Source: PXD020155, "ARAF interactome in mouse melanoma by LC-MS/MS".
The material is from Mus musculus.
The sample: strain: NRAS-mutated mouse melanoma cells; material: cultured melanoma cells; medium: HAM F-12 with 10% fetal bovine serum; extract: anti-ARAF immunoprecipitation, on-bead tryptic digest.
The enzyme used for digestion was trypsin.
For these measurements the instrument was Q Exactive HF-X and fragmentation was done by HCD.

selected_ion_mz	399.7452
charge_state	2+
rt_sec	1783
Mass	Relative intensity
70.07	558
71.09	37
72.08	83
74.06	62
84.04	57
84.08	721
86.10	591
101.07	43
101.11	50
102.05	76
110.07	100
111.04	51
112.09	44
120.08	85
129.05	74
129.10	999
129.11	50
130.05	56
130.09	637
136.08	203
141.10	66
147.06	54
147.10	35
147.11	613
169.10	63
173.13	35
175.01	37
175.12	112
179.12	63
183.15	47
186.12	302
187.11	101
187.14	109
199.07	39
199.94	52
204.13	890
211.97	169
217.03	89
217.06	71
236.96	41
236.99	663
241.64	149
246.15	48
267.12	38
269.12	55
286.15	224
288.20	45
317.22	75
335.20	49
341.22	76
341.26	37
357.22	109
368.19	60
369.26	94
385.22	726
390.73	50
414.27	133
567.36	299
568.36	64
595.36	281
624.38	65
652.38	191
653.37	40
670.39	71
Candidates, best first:
  [Acetyl]-SRVPLGK (0.99)
PTMs: acetylation on the N-terminus; Calculated monoisotopic mass: 797.4759 Da; Precursor mass error: -0.1 ppm; Cleavages seen: 6 of 6; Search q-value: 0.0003
What each peak is:
y1: 147.11
y2: 204.13
y3: 317.22
y4: 414.27
b1: 130.05
b2: 286.15
b3: 385.22
b4 2+: 241.64
b5: 595.36
b6: 652.38
y1-H2O: 129.10
y1-NH3: 130.09
y2-H2O: 186.12
y2-NH3: 187.11
b2-NH3: 269.12
b3-NH3: 368.19
a1: 102.05
a3: 357.22
a5: 567.36
a6: 624.38
prec-H2O 2+: 390.73
immonium P: 70.07
immonium V: 72.08
immonium K-NH3: 84.08
immonium L/I: 86.10
immonium K: 101.11
immonium R-NH3: 112.09
immonium R: 129.11